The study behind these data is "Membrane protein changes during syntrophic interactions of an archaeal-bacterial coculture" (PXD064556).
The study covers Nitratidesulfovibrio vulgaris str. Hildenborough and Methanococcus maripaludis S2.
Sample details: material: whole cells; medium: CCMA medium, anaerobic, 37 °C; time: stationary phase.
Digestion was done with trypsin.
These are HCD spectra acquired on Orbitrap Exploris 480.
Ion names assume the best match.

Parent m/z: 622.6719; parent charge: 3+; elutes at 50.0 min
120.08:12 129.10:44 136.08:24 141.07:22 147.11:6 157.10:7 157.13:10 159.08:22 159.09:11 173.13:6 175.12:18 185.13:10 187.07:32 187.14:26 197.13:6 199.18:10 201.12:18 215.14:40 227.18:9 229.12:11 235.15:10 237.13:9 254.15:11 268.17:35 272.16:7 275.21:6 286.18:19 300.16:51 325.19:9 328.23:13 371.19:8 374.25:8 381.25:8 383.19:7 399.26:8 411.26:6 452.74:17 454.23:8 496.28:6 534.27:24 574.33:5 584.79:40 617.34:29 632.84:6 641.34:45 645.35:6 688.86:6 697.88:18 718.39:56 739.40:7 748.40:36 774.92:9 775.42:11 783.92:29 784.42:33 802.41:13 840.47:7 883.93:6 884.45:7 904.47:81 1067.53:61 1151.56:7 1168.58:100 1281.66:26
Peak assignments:
imm. Y 136.08
internal LA-CO 157.13
a2+ 159.08
imm. W 159.09
y1+ 175.12
internal LA 185.13
b2+ 187.07
internal TL-CO 187.14
internal TL-H2O 197.13
internal LI-CO 199.18
internal DL-CO 201.12
internal TL 215.14
internal LI 227.18
internal DL 229.12
internal LAT-H2O 268.17
a3+ 272.16
internal LAT 286.18
b3+ 300.16
internal TLI 328.23
b4+ 371.19
y3+ 374.25
internal LATL 399.26
y7++ 452.74
b5-H2O+ 454.23
y8++ 534.27
y9++ 584.79
y5+ 617.34
y10++ 641.34
y11++ 697.88
y6+ 718.39
y12-H2O++ 739.40
y12++ 748.40
y13-H2O++ 774.92
y13-H2O++ 13C 775.42
y13++ 783.92
y13++ 13C 784.42
y14++ 840.47
y7+ 904.47
y8+ 1067.53
y9-NH3+ 1151.56
y9+ 1168.58
y10+ 1281.66
Putative peptide: ADLATLITYWTNEAKR [90%]
Mods: none
Chemical formula: C84H132N22O26
Calculated monoisotopic mass: 1864.9683 Da
Matched intensity: 83%
Backbone bonds with an ion: 12 of 15
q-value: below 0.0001
Species: Nitratidesulfovibrio vulgaris
Order taken from the database: A1-D2, N12-E13, A14-K15